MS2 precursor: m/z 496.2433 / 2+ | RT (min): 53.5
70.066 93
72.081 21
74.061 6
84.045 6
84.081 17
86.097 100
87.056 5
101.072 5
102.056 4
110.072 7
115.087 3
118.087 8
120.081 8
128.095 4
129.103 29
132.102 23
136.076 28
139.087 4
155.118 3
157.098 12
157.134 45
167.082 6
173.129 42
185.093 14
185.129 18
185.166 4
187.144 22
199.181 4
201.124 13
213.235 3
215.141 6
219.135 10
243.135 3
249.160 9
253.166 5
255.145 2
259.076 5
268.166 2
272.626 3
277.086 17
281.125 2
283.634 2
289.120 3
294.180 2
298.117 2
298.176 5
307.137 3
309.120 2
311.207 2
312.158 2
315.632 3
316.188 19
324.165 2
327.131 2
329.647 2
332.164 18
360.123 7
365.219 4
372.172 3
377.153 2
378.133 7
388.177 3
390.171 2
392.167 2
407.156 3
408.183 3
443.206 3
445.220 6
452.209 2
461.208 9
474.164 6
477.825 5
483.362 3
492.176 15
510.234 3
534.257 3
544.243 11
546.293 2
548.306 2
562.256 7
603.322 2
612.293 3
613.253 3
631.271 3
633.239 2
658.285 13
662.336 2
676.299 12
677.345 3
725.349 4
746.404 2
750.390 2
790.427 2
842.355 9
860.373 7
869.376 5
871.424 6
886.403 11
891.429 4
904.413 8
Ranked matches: {"AIM[Oxidation]ETNPSI": "secure"}
Calculated monoisotopic mass: 990.4692 Da
Error: +2.9 ppm
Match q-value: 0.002
Protein match: Rab11 family-interacting protein 3 (RAB11FIP3, O75154)
Position in protein: 744-752
Observed mass: 990.472 Da
Stretches of unproven order: A1-I2
What each peak is:
* 70.066 = Imm-P
* 74.061 = Imm-T
* 84.045 = Imm-E-H2O
* 86.097 = Imm-L/I
* 87.056 = Imm-N
* 102.056 = Imm-E
* 132.102 = y1
* 157.098 = PS-CO internal
* 157.134 = a2
* 167.082 = PS-H2O internal
* 185.093 = PS internal
* 185.129 = b2
* 201.124 = y2-H2O
* 219.135 = y2
* 259.076 = M[Oxidation]E-H2O internal
* 268.166 = b3-CH4SO
* 277.086 = M[Oxidation]E internal
* 298.176 = y3-H2O
* 316.188 = y3
* 332.164 = b3
* 360.123 = M[Oxidation]ET-H2O internal
* 378.133 = M[Oxidation]ET internal
* 390.171 = IM[Oxidation]E internal
* 461.208 = b4
* 492.176 = M[Oxidation]ETN internal
* 534.257 = a5
* 544.243 = b5-H2O
* 562.256 = b5
* 658.285 = b6-H2O
* 676.299 = b6

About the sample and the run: The sample was taken from Homo sapiens. Was there a digestion step? No, the peptides were measured without protease treatment. The mass spectrometer used for acquisition was orbitrap.